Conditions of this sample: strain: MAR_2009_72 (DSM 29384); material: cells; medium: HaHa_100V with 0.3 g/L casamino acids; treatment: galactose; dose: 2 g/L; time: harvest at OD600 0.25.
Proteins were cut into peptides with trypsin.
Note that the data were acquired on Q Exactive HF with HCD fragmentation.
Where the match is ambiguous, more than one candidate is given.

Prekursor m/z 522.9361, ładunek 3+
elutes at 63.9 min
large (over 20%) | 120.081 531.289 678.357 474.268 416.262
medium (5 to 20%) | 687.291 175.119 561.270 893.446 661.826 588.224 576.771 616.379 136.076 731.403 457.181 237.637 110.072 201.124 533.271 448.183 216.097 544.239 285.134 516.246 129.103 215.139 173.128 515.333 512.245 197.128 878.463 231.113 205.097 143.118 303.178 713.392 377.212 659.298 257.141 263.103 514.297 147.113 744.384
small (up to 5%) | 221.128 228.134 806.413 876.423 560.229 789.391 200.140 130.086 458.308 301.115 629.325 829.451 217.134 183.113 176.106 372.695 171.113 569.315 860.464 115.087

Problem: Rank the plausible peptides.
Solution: FGENIISQFGPTTR
Match probability: 0.99
Other contenders: none close

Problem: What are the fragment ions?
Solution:
120.081: imm(F)
531.289: y5
678.357: y6
474.268: y4
175.119: y1
561.270: b5
893.446: y8
237.637: y4^2
201.124: internal IS
533.271: a5
448.183: b4
216.097: internal SQ
544.239: b5-NH3
173.128: internal IS-CO
205.097: b2
377.212: y3
257.141: y5-H2O^2
228.134: internal NI
806.413: y7
876.423: y8-NH3
789.391: y7-NH3
200.140: internal NI-CO
301.115: internal GEN
183.113: internal IS-H2O
Likely interfering peptide: HFGDMVFDTVIQR, 3+, precursor 522.26. Ions: b2 285.134, y2 303.178, y3 416.262, b4 457.181, y4 515.333, b5 588.224, y5 616.379, b6 687.291, y6 731.403